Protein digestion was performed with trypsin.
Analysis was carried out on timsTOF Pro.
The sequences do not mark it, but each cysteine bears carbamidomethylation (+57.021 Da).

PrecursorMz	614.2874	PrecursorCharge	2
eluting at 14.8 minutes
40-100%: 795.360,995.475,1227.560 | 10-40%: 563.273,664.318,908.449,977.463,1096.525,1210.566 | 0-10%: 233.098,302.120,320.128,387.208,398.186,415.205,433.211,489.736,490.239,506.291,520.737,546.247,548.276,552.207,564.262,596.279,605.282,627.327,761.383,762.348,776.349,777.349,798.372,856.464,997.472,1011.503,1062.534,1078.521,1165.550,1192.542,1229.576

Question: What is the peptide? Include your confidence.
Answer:
1. MTSIMTEEASK, 99%

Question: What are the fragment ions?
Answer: 233.10 -> b2 | 302.12 -> b3-H2O | 320.13 -> b3 | 398.19 -> y7²⁺ | 415.21 -> b4-H2O | 433.21 -> b4 | 489.74 -> y9-NH3²⁺ | 546.25 -> b5-H2O | 563.27 -> y5 | 564.26 -> b5 | 605.28 -> p-H2O²⁺ | 664.32 -> y6 | 776.35 -> b7-H2O | 777.35 -> y7-H2O | 795.36 -> y7 | 908.45 -> y8 | 977.46 -> y9-H2O | 995.48 -> y9 | 1078.52 -> y10-H2O | 1096.53 -> y10 | 1227.56 -> p

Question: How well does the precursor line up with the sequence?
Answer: The expected m/z is 614.2834, making the error +6.5 ppm.

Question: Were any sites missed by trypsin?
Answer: Zero.